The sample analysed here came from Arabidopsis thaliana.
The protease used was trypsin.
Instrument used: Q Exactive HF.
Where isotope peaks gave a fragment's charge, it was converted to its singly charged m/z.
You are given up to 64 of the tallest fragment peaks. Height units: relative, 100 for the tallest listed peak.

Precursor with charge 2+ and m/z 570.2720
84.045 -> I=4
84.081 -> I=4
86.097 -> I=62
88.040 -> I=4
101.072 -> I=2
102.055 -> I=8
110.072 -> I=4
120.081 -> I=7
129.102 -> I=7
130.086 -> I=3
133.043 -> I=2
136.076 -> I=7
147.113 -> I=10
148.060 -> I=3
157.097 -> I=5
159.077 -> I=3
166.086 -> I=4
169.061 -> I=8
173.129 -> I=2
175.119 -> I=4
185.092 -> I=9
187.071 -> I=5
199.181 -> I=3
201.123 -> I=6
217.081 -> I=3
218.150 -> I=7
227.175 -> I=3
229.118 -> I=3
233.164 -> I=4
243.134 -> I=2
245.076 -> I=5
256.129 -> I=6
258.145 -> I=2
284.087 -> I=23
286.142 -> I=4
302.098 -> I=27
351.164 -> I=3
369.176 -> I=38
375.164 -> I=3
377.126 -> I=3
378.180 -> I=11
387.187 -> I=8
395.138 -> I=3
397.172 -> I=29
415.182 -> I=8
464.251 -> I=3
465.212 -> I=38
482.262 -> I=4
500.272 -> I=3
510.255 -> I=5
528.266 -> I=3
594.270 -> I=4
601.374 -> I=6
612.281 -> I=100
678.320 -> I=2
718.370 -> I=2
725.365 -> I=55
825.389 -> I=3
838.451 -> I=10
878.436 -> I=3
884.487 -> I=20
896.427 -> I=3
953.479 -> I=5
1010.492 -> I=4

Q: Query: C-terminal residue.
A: K, that is, lysine.

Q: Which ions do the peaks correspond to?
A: y1+ at 147.113 | y2+ at 218.150 | y3+ at 378.180 | y4+ at 465.212 | y5+ at 612.281 | y6+ at 725.365 | y7+ at 838.451 | y8+ at 953.479 | y9+ at 1010.492 | b2+ at 187.071 | b3+ at 302.098 | b4+ at 415.182 | b5+ at 528.266 | y1-H2O+ at 129.102 | y1-NH3+ at 130.086 | y2-NH3+ at 201.123 | y5-H2O+ at 594.270 | b2-H2O+ at 169.061 | b3-H2O+ at 284.087 | b4-H2O+ at 397.172 | b5-H2O+ at 510.255 | a1+ at 102.055 | a2+ at 159.077 | a4+ at 387.187 | a5+ at 500.272 | internal LL-CO at 199.181 | internal LL at 227.175 | internal DL at 229.118 | internal GDL at 286.142 | internal FSC[Carbamidomethyl]-H2O at 377.126 | internal FSC[Carbamidomethyl] at 395.138 | imm. E-H2O at 84.045 | imm. K-NH3 at 84.081 | imm. L/I at 86.097 | imm. D at 88.040 | imm. F at 120.081 | imm. C(cam) at 133.043

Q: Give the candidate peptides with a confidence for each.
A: EGDLLFSC[Carbamidomethyl]AK
Match confidence: high